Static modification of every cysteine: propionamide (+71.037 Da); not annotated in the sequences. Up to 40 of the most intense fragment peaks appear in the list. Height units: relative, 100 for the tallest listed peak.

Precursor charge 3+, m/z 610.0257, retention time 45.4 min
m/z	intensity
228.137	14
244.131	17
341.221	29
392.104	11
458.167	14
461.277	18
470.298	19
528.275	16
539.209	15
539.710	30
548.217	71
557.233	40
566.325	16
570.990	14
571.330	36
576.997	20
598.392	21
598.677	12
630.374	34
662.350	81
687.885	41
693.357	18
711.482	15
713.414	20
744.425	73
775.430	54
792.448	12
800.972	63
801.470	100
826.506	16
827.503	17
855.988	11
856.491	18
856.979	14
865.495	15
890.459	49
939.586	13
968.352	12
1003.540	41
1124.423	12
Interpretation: VQIIN(+0.98)KKLDLSNVQSK
Conf.: 0.98
Mods: deamidation on N5; Chemical formula: C80H142N22O26; Theoretical neutral mass: 1827.0466 Da; Cleavages seen: 10 of 15; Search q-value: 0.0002; Protein: Microtubule-associated protein tau (MAPT, P10636); Organism: Homo sapiens; Measured neutral mass: 1827.055 Da; Order not fixed by the main ion series: V1-Q2, S11-N12, V13-K16
Marked peaks:
* 228.14 = b2
* 244.13 = int. N(+0.98)K
* 341.22 = b3
* 461.28 = y4
* 470.30 = int. IIN(+0.98)K
* 566.33 = y10++
* 630.37 = y11++
* 662.35 = y6
* 687.89 = y12++
* 744.43 = y13++
* 775.43 = y7
* 792.45 = y14-NH3++
* 800.97 = y14++
* 801.47 = y14++ M+1
* 855.99 = y15-H2O++
* 856.49 = y15-NH3++
* 890.46 = y8
* 1003.54 = y9

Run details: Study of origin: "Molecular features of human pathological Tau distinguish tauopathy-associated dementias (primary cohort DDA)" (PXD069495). In terms of species, the sample is from Homo sapiens. Conditions of this sample: material: cerebral cortex; clinical group: Alzheimer disease; extract: sarkosyl-insoluble fraction. enzyme=trypsin. Measured on timsTOF Pro.